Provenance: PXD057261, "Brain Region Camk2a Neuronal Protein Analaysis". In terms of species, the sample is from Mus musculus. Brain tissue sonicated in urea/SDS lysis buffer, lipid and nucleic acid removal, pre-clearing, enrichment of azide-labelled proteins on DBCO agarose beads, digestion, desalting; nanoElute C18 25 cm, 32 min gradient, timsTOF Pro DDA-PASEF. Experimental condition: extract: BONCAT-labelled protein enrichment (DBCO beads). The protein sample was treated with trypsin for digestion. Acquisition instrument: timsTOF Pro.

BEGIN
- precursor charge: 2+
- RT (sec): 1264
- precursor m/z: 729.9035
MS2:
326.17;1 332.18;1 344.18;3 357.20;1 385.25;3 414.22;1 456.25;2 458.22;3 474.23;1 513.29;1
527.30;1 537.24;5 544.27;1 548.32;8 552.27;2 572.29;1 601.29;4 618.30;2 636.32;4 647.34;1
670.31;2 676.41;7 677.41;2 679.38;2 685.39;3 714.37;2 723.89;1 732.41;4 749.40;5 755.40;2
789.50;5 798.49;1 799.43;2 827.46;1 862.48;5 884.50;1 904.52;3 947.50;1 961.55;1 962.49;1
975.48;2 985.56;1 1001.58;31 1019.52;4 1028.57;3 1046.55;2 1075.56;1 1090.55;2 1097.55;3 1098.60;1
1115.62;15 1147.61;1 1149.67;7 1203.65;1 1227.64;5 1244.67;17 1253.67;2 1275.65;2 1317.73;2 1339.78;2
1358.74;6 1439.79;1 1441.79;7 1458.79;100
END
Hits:
1. TLENPDIKYPLR [99%]
Modifications: none
Chemical formula: C66H107N17O20
Precursor error: +3.2 ppm
Share of listed intensity explained: 65%
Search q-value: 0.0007
Organism: Mus musculus
Observed mass: 1457.792 Da
Assigned peaks: 385.25: y_3, 548.32: y_4, 676.41: y_5, 789.50: y_6, 904.52: y_7, 1001.58: y_8, 1115.62: y_9, 1244.67: y_10, 679.38: y_11^2+, 344.18: b_3, 458.22: b_4, 670.31: b_6, 456.25: b_8^2+, 1098.60: y_9-NH3, 1227.64: y_10-NH3, 326.17: b_3-H2O, 1458.79: prec